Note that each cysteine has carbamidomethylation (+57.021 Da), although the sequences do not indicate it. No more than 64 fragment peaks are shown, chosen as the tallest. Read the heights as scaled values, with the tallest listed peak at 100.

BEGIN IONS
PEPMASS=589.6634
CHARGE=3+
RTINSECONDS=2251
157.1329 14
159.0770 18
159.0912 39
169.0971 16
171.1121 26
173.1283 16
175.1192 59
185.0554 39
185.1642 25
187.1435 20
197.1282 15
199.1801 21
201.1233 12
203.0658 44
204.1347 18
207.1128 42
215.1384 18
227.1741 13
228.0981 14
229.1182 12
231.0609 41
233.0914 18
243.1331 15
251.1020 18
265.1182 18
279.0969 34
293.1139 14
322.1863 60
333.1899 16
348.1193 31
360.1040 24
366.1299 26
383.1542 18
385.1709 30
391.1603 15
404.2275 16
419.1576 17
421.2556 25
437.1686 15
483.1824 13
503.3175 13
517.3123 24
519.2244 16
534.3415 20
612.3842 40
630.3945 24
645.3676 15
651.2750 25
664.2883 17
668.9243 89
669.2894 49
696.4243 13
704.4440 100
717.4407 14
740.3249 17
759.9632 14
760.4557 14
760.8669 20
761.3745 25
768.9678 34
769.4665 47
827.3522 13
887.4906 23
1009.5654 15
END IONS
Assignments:
175.1192 y1 +R
517.3123 y4 +QLT
630.3945 y5 +L
612.3842 y10++
668.9243 y11++ +L
704.4440 y12++ +A
768.9678 y13++ +E
231.0609 b2 +DD
360.1040 b3 +E
759.9632 y13-H2O++
760.4557 y13-NH3++
203.0658 a2
769.4665 y13++ iso1
Sequence: DDEALNRPLILQLTR
Match confidence: 99%
Close rivals: none found
Modified residues: none; Elemental formula: C76H131N23O25; Precursor mass error: -0.2 ppm; Explained intensity: 34%; Bond coverage: 7 of 14; Neutral mass: 1765.968 Da

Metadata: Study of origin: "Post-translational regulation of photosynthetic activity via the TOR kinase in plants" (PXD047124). Sample species: Nicotiana benthamiana. Conditions of this sample: material: leaf; treatment: biotin labelling; time: 30 min; extract: streptavidin enrichment of biotinylated proteins. The protease used was trypsin. Peptides were fragmented with HCD and the spectra were recorded on Q Exactive.